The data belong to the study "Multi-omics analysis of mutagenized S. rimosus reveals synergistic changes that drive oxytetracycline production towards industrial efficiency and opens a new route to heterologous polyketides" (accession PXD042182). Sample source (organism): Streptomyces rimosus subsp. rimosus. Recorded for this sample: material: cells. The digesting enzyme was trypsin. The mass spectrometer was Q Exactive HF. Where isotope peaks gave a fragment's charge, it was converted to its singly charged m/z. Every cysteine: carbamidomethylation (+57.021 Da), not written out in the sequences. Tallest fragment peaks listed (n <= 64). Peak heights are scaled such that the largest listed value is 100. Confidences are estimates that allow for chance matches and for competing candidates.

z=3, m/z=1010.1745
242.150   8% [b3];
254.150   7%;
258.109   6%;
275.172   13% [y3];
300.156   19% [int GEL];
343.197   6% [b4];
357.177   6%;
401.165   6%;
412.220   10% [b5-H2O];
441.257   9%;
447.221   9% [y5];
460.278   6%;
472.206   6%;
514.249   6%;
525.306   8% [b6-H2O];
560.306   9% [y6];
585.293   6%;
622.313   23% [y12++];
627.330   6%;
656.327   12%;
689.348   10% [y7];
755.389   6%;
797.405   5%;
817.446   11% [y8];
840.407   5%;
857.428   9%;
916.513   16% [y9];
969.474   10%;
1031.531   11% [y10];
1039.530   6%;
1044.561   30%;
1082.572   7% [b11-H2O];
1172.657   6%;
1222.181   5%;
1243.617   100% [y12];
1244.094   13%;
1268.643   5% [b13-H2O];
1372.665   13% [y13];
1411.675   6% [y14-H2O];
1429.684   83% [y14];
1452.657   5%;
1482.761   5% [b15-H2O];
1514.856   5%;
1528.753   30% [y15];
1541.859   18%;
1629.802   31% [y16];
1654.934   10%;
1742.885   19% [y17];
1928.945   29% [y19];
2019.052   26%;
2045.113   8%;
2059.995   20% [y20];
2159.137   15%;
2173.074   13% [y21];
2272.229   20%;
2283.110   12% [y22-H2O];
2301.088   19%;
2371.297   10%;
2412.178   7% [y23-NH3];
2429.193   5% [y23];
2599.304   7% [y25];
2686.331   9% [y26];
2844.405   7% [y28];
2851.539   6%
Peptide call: ALGTSIGQQLMGELTVGEPDDVKELGDGAK
Confidence: 99%
Mods: none | Formula: C128H214N34O48S | Monoisotopic mass: 3027.5070 Da | Precursor error: -1.8 ppm | Backbone bonds with an ion: 21 of 29 | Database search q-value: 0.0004 | Protein: Metallo-hydrolase (SRIMR7_34265, A0ABY3ZCU5) | Location: 93-122 | Neutral mass: 3027.502 Da | Residues whose order the peaks leave open: A1-L2, I6-G7, G12-E13, P19-D20, G26-D27, G28-K30